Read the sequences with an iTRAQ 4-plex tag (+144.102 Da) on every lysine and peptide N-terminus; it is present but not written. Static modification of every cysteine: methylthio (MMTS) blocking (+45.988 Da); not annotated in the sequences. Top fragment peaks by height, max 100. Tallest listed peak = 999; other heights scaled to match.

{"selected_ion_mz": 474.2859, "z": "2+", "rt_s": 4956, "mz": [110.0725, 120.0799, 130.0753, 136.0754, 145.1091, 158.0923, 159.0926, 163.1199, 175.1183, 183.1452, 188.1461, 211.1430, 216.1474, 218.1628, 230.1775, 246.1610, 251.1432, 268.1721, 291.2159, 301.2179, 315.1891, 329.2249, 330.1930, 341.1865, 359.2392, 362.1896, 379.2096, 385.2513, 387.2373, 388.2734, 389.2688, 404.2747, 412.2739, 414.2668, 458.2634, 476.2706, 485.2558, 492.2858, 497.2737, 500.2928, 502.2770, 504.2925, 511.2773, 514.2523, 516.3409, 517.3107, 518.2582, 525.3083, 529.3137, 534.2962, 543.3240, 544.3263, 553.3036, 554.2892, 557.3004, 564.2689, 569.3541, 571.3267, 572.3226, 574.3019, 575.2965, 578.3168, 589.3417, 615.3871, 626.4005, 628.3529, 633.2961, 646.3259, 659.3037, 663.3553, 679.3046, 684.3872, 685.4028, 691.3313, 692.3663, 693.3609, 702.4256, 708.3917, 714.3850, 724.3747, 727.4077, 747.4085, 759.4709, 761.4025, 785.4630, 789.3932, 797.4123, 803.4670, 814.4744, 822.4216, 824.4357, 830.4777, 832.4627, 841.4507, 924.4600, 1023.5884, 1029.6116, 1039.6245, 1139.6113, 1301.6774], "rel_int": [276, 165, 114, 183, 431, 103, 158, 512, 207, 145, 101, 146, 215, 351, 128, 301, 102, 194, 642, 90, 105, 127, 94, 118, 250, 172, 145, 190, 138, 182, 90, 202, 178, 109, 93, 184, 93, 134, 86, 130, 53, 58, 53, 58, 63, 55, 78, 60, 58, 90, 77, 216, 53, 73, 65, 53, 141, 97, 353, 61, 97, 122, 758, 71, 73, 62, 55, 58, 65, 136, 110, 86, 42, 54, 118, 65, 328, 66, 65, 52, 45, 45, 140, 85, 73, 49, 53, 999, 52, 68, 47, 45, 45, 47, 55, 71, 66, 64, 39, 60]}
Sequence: TLPLGFR [70%]; or TLETIAR [20%]
The evidence is split between these peptides.
Precursor neutral mass: 946.557 Da
Fragment assignments for the first candidate:
mz,ion
120.0799,imm(F)
145.1091,cleaved tag
158.0923,y1-NH3
175.1183,y1
218.1628,a1
246.1610,b1
359.2392,b2
379.2096,y3
492.2858,y4
572.3226,y5-NH3
589.3417,y5
626.4005,b5
685.4028,y6-NH3
702.4256,y6

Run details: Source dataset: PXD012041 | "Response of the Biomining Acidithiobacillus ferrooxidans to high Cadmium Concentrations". The specimen is from Acidithiobacillus ferrooxidans ATCC 53993. Recorded for this sample: strain: ATCC 53993; material: cells; itraq mix: control (114), adapted to 100 mM CdSO4 (115), 60 min shock in 75 mM CdSO4 (116). Peptides were generated by digestion with trypsin. Spectrometer: TripleTOF 5600.